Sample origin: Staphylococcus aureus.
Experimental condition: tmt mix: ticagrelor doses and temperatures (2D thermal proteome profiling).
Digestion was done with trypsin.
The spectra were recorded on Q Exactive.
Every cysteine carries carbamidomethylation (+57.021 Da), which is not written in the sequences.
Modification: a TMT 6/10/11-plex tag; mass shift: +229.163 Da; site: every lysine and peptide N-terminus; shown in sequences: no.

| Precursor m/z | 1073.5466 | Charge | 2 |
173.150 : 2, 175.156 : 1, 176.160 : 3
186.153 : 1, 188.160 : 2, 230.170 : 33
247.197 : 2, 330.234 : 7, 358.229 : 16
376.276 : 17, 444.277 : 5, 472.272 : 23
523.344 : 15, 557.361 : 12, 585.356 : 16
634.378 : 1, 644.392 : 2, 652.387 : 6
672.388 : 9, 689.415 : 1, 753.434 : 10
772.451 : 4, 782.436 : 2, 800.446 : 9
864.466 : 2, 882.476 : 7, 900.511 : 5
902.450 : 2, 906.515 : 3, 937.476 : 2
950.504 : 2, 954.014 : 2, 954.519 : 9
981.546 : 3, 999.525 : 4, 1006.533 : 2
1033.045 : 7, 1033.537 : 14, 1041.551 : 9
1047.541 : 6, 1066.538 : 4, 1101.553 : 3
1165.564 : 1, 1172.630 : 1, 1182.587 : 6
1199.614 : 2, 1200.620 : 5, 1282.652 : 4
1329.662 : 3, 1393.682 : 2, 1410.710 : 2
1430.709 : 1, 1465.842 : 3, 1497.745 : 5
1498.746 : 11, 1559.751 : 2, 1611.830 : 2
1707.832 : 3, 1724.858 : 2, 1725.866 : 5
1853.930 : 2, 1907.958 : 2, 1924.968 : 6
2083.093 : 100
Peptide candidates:
1. QNISQM[Oxidation]W[Dioxidation]VETEFK (confidence 90%)
Modified residues: oxidation on M6 and dioxidation on W7 | Formula: C89[13C]8H150N20[15N]2O30S | Monoisotopic mass: 2145.0818 Da | Bond coverage: 12 of 12 | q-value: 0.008 | Precursor neutral mass: 2145.079 Da | Order taken from the database: none
Peak identities: 230.170 [whole tag], 330.234 [a1], 358.229 [b1], 376.276 [y1], 444.277 [a2], 472.272 [b2], 523.344 [y2], 557.361 [a3], 585.356 [b3], 634.378 [y3-18], 644.392 [a4], 652.387 [y3], 672.388 [b4], 753.434 [y4], 772.451 [a5], 782.436 [b5-18], 800.446 [b5], 864.466 [y5-18], 882.476 [y5], 981.546 [y6], 1041.551 [precursor-64^2+], 1101.553 [b7-64], 1182.587 [y7-17], 1199.614 [y7], 1200.620 [b8-64], 1282.652 [y8-64], 1329.662 [b9-64], 1410.710 [y9-64], 1430.709 [b10-64], 1497.745 [y10-64], 1559.751 [b11-64]